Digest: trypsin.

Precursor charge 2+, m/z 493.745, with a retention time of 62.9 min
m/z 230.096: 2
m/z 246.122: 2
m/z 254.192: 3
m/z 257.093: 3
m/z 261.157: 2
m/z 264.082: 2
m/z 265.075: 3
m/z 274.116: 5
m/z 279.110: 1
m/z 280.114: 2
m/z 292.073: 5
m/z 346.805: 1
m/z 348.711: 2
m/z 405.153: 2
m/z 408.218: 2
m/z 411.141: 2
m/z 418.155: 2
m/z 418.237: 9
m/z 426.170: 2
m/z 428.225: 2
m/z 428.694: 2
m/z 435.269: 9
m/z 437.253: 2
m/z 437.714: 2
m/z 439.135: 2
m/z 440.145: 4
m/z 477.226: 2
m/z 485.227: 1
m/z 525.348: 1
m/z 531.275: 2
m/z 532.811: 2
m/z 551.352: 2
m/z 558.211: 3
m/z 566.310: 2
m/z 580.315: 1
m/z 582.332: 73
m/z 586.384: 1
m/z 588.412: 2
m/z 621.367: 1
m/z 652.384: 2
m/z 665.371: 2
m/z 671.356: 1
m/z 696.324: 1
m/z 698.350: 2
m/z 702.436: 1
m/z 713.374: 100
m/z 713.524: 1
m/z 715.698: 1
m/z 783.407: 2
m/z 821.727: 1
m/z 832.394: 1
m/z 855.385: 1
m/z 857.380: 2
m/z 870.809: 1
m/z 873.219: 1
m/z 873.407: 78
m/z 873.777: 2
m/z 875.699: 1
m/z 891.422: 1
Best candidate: IC[+57.0215]MFFLR
Confidence: 90%
Matched intensity: 74%; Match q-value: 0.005; Neutral mass: 985.475 Da
Fragment matches: 713.374 -> y5, 873.407 -> y6, 582.332 -> y4, 435.269 -> y3, 418.237 -> y3-NH3, 246.122 -> a2, 428.694 -> y6-NH3++